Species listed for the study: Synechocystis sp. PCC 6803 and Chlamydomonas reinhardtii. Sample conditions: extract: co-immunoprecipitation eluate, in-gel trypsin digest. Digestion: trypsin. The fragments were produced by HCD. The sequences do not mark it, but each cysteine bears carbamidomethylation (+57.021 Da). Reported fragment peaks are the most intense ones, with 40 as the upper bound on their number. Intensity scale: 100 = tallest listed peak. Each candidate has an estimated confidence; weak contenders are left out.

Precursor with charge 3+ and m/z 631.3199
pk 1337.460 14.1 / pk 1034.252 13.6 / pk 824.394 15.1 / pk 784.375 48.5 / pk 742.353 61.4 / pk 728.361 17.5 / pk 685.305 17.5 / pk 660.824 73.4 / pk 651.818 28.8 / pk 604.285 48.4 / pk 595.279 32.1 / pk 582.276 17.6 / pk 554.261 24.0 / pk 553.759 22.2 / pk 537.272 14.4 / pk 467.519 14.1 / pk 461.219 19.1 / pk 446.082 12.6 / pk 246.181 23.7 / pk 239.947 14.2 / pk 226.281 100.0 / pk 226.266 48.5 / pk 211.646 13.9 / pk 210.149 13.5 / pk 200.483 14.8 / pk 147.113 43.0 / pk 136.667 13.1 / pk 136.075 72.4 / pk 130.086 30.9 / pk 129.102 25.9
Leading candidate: ERPACAVHANTLYYVK
Certainty: 99%
Other contenders: none
Calculated mass: 1890.9411 Da
Precursor error: -1.7 ppm
Backbone bonds with an ion: 9 of 15
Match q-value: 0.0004
Observed mass: 1890.938 Da
Fragment assignments:
  129.102 y1-H2O
  130.086 y1-NH3
  136.075 immonium Y
  147.113 y1
  246.181 y2
  461.219 b8^2
  553.759 b10^2
  554.261 b10^2 M+1
  595.279 b11-H2O^2
  604.285 b11^2
  651.818 b12-H2O^2
  660.824 b12^2
  685.305 b6
  742.353 b13^2
  784.375 b7